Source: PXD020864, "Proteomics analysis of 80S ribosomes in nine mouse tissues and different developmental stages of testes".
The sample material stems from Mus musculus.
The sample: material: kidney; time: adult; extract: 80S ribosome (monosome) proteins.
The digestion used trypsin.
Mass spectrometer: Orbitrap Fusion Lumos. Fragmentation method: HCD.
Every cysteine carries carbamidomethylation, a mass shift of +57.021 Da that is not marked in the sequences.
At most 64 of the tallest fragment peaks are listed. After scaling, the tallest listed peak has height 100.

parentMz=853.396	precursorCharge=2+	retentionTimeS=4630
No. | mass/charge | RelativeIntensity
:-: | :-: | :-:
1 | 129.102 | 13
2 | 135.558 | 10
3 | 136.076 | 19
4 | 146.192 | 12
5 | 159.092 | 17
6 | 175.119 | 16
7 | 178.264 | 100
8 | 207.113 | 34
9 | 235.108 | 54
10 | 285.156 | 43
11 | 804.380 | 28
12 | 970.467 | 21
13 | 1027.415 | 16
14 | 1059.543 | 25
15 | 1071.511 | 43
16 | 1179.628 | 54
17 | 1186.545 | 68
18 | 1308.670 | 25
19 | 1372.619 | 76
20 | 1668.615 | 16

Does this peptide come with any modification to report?
None.

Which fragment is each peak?
m/z 175.119: y1 +R
m/z 970.467: y7
m/z 1071.511: y8 +T
m/z 1186.545: y9 +D
m/z 1372.619: y10 +W
m/z 235.108: b2 +AY
m/z 207.113: a2
m/z 136.076: imm(Y)
m/z 159.092: imm(W)

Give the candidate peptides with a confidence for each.
AYVWDTDQEYLFR (99%)